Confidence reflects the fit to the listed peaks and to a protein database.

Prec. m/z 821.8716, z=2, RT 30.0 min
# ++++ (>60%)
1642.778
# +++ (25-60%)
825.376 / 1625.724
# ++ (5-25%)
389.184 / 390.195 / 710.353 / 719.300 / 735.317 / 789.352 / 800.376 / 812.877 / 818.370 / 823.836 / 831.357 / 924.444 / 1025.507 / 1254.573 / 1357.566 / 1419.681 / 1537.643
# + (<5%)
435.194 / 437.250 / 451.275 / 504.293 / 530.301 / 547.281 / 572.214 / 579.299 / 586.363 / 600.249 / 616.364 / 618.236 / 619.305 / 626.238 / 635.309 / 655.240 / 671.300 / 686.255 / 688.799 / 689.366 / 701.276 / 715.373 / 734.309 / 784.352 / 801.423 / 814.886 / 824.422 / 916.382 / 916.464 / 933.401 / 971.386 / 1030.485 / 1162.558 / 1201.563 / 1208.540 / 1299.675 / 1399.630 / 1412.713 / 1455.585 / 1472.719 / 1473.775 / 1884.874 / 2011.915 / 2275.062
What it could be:
* GLW(diox)DNTVDGDSLYR 40%
Neutral mass: 1641.729 Da
Peak identities:
389.184,b3
451.275,y3
600.249,b5-H2O
635.309,y5-H2O
710.353,y6
719.300,b6
784.352,y13-H2O^2
800.376,b7-H2O
812.877,p-H2O^2
818.370,b7
825.376,y7
916.382,b8-NH3
924.444,y8
933.401,b8
1025.507,y9
1254.573,y11
1455.585,y12-NH3

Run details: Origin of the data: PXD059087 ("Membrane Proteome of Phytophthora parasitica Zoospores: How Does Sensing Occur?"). Material from Phytophthora nicotianae was analysed. Protein digestion was performed with trypsin. Mass spectrometer: timsTOF Pro.